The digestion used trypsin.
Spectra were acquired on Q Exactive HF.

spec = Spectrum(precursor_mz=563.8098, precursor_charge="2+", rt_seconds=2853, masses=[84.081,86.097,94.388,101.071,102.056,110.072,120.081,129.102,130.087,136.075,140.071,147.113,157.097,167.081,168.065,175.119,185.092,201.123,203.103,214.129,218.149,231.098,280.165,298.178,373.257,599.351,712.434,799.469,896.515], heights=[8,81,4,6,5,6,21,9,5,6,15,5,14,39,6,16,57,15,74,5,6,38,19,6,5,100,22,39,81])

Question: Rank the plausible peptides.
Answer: TEPSLPEVVR
Estimated confidence: 0.99
Not ruled out: none in contention

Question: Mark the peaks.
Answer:
86.097  L/I immonium
102.056  E immonium
157.097  internal PS-CO
167.081  internal PS-H2O
175.119  y1
185.092  internal PS
201.123  internal SL
203.103  a2
231.098  b2
280.165  internal PSL-H2O
298.178  internal PSL
373.257  y3
599.351  y5
712.434  y6
799.469  y7
896.515  y8

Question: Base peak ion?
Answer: At m/z 599.351: y5, corresponding to the last 5 residues (PEVVR), charge 1+.

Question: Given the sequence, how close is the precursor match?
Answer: Error in ppm: +1.8 (calculated m/z 563.8088).